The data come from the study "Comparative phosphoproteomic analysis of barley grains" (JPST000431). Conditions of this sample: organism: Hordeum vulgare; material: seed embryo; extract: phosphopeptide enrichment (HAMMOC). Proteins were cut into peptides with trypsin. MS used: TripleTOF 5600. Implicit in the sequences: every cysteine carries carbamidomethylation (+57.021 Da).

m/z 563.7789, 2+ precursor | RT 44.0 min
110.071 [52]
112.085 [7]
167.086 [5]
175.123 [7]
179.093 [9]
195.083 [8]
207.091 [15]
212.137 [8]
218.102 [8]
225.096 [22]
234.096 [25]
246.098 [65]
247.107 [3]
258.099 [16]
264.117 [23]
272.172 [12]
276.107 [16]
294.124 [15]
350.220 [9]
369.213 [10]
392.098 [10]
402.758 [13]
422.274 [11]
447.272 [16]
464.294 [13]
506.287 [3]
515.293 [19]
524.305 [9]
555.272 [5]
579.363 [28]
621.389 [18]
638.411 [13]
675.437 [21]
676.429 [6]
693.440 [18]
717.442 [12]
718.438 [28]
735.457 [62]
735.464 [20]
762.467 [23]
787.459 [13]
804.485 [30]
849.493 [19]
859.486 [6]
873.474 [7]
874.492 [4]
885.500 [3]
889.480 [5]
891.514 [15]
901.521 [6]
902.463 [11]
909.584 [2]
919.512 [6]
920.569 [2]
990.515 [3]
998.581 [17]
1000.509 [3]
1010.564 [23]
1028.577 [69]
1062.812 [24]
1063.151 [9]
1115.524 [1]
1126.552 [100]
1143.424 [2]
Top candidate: HSS(ph)PPLRPR
Confidence: 0.99
Other candidates: n/a
Modifications: phosphorylation on S3
Calculated mass: 1125.5444 Da
Precursor mass error: -1.1 ppm
Matched intensity: 33%
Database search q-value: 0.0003
Order not fixed by the main ion series: H1-S2, P5-R7, P8-R9
Identified fragments:
ion	m/z
H immonium	110.071
b2	225.096
y2	272.172
b3-H3PO4	294.124
b3	392.098
precursor-NH3^2	555.272
y5-NH3	621.389
y5	638.411
y6-NH3	718.438
y6	735.464
y7-H3PO4	804.485
y8-H3PO4	891.514
y7	902.463
precursor	1126.552